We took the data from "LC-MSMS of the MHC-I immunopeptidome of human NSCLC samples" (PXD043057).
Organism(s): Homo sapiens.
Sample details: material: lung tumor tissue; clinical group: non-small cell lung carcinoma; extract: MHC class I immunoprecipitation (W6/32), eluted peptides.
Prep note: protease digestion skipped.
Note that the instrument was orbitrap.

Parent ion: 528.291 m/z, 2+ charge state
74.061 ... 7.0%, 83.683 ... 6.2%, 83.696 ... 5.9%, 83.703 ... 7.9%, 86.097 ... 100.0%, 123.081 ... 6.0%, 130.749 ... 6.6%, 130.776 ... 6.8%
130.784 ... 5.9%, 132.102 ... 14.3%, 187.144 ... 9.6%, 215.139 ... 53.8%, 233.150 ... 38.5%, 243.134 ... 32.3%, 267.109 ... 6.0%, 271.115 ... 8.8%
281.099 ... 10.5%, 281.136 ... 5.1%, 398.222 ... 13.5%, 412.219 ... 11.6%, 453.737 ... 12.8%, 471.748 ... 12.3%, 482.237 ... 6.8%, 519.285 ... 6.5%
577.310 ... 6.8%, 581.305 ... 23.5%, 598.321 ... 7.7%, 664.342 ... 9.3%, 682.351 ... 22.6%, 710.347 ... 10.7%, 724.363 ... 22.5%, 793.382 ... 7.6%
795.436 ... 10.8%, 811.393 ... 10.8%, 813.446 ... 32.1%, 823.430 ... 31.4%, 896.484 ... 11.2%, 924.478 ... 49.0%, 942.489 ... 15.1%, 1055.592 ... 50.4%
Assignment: IESKHEVTI - 99%
PTMs: none | Matched intensity: 70% | Bonds covered: 6 of 8 | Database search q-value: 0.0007
Ions assigned: [(74.061, "imm. T"), (86.097, "imm. L/I"), (132.102, "y1"), (215.139, "a2"), (233.150, "y2"), (243.134, "b2"), (267.109, "int. HE"), (398.222, "y7-H2O(2+)"), (412.219, "b7(2+)"), (453.737, "b8-H2O(2+)"), (471.748, "y8(2+)"), (482.237, "int. ESKH"), (519.285, "p-H2O(2+)"), (577.310, "b5-H2O"), (598.321, "y5"), (724.363, "b6"), (795.436, "y7-H2O"), (813.446, "y7"), (823.430, "b7"), (896.484, "a8"), (924.478, "b8"), (942.489, "y8")]